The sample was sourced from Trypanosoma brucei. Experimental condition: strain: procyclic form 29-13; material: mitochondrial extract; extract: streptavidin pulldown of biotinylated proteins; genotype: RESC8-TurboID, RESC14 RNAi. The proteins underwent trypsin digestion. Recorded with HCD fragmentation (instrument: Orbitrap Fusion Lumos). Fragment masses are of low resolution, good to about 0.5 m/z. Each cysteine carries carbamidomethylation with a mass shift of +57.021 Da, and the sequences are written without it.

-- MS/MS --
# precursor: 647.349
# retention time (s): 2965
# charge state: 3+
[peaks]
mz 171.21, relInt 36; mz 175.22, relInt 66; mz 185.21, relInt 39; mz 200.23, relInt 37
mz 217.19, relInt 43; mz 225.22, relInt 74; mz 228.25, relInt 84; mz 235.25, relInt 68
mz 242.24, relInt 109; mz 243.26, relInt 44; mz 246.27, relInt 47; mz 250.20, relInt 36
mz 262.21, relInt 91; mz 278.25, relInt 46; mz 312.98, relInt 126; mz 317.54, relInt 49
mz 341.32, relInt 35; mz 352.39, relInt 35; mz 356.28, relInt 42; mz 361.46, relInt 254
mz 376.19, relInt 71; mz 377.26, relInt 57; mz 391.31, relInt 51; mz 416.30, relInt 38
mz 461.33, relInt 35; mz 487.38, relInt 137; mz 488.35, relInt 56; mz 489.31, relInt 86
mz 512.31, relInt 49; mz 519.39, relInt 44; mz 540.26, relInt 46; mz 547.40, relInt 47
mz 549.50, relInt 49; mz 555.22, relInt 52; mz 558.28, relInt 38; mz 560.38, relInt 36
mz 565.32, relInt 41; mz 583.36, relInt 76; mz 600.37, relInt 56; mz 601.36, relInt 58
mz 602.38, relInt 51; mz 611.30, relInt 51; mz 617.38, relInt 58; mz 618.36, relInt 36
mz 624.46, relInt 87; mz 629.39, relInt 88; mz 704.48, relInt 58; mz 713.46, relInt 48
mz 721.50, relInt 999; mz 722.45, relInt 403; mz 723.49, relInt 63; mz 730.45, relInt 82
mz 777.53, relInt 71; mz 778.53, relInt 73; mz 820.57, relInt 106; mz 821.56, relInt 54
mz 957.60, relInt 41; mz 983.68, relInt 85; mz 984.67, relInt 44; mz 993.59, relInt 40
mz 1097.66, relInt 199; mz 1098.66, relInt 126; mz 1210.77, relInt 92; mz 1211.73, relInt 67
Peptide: LQNM[+15.9949]NLINYVPHAQLR
Est. probability: 99%
Share of listed intensity explained: 66%; Species: Trypanosoma brucei; Measured neutral mass: 1939.025 Da; Residues the ladder does not order: L1-Q2, M4-N5, Q14-L15
Assignments: 175.22 = y1, 225.22 = b2-17, 242.24 = b2, 312.98 = y5^2, 356.28 = b3, 361.46 = y6^2, 416.30 = y3, 487.38 = y4, 488.35 = y4 iso1, 549.50 = y9^2, 600.37 = b5-17, 601.36 = b10-18^2, 617.38 = b5, 624.46 = y5, 704.48 = y6-17, 713.46 = b6-17, 721.50 = y6, 722.45 = y6 iso1, 730.45 = b6, 820.57 = y7, 821.56 = y7 iso1, 957.60 = b8, 983.68 = y8, 984.67 = y8 iso1, 1097.66 = y9, 1098.66 = y9 iso1, 1210.77 = y10, 1211.73 = y10 iso1